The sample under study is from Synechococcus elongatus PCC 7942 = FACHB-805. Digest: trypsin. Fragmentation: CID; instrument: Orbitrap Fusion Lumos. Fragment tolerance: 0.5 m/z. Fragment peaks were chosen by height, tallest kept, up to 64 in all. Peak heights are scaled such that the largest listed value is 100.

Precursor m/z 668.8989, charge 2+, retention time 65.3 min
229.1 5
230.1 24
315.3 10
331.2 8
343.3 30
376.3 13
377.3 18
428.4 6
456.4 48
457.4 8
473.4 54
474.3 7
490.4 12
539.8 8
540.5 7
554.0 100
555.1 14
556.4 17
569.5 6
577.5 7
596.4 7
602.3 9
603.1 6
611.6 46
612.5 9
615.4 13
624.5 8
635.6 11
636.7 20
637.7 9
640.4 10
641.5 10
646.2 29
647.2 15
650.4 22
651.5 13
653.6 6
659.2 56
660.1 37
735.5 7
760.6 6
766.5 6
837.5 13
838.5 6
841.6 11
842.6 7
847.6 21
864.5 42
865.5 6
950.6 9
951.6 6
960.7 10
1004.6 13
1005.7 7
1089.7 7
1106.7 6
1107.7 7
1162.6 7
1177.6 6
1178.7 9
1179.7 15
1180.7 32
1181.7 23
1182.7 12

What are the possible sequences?
[+229.1629]-FISSAEPK[+229.1629] - 0.99

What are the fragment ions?
376.3: y1
473.4: y2
602.3: y3
760.6: y5
847.6: y6
377.3: b1
490.4: b2
577.5: b3
735.5: b5
864.5: b6
474.3: y2 isotope
865.5: b6 isotope

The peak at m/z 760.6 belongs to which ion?
The identity of the m/z 760.6 peak is y5: the last 5 residues (SAEPK), charge 1+.

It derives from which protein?
Methylenetetrahydrofolate--tRNA-(uracil-5-)-methyltransferase TrmFO (trmFO, Q31NM4), residues 398 to 405.